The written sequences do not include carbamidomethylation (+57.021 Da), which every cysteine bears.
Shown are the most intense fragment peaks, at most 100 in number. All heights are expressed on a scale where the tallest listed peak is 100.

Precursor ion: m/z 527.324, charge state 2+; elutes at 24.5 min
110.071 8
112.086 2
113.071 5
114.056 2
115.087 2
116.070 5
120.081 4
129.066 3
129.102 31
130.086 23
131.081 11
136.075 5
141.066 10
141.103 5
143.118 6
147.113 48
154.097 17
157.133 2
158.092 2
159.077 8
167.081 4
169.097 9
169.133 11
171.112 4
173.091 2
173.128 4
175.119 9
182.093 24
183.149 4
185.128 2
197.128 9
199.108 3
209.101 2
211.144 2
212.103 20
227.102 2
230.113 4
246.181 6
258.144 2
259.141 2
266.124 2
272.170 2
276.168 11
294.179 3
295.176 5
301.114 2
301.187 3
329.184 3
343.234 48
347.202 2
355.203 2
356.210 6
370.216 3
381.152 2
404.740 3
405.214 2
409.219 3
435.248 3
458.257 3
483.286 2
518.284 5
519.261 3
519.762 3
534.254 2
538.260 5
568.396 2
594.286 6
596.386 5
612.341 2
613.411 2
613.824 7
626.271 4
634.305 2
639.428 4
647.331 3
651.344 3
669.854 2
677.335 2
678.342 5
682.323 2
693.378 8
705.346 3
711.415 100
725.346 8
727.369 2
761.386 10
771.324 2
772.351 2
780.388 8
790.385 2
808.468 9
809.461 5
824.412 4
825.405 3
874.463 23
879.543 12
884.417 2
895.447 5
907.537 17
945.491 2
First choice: VNRLIDPVK
Certainty: 90%
Mods: none
Elemental formula: C47H84N14O13
Calculated monoisotopic mass: 1052.6342 Da
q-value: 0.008
Protein's organism: Mus musculus
Measured neutral mass: 1052.633 Da
Marked peaks:
y1	147.113
y2	246.181
y3	343.234
y4	458.257
b3	370.216
b5	596.386
b6	711.415
b6^2	356.210
b7	808.468
b7^2	404.740
b8	907.537
y1-H2O	129.102
y1-NH3	130.086
b6-H2O^2	347.202
a5	568.396
a8	879.543
imm R-NH3	112.086

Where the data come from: The study covers Homo sapiens and Mus musculus. The sample: strain: C57BL/6; material: cerebellum; genotype: wild type; extract: whole tissue lysate (8 M urea); method: Orbitrap Exploris 480. The digestion used trypsin. Spectra were acquired by HCD fragmentation.